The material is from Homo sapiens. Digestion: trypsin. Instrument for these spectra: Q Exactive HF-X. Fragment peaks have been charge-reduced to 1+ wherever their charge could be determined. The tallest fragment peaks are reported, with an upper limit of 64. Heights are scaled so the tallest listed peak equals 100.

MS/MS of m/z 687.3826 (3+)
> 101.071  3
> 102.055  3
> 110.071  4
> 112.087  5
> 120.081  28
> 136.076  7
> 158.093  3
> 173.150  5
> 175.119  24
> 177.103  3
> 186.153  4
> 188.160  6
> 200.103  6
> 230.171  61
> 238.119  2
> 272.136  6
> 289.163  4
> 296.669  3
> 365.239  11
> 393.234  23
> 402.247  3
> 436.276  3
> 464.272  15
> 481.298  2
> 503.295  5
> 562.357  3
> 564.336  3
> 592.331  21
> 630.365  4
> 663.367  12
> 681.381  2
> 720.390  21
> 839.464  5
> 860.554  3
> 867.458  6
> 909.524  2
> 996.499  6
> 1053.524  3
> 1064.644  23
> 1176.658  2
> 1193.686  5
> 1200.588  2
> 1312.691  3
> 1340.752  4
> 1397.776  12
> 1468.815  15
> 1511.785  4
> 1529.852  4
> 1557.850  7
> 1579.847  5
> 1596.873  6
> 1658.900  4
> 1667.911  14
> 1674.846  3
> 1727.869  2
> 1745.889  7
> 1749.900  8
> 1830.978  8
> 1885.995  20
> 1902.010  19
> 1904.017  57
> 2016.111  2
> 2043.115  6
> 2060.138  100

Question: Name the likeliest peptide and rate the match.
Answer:
#1 (tmt)-YAQAGFEGFK(tmt)TLNR	0.99

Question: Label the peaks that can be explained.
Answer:
  101.071 imm Q
  102.055 imm E
  112.087 imm R-NH3
  120.081 imm F
  136.076 imm Y
  158.093 y1-NH3
  175.119 y1
  200.103 internal AQ
  230.171 intact tag
  272.136 y2-NH3
  289.163 y2
  365.239 a1
  393.234 b1
  402.247 y3
  436.276 a2
  464.272 b2
  503.295 y4
  562.357 internal GFK(tmt)
  564.336 a3
  592.331 b3
  663.367 b4
  681.381 precursor-H2O³⁺
  720.390 b5
  839.464 a6
  860.554 y5
  867.458 b6
  996.499 b7
  1053.524 b8
  1064.644 y7
  1176.658 y8-NH3
  1193.686 y8
  1200.588 b9
  1340.752 y9
  1397.776 y10
  1468.815 y11
  1529.852 a10
  1557.850 b10
  1579.847 y12-NH3
  1596.873 y12
  1658.900 b11
  1667.911 y13
  2060.138 precursor

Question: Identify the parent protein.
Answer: U5 small nuclear ribonucleoprotein 200 kDa helicase (SNRNP200, O75643), residues 470 to 483.

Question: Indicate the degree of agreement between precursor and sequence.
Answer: Calculated m/z: 687.3825; error: +0.2 ppm.

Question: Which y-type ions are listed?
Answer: y1, y2, y3, y4, y5, y7, y8, y9, y10, y11, y12 and y13.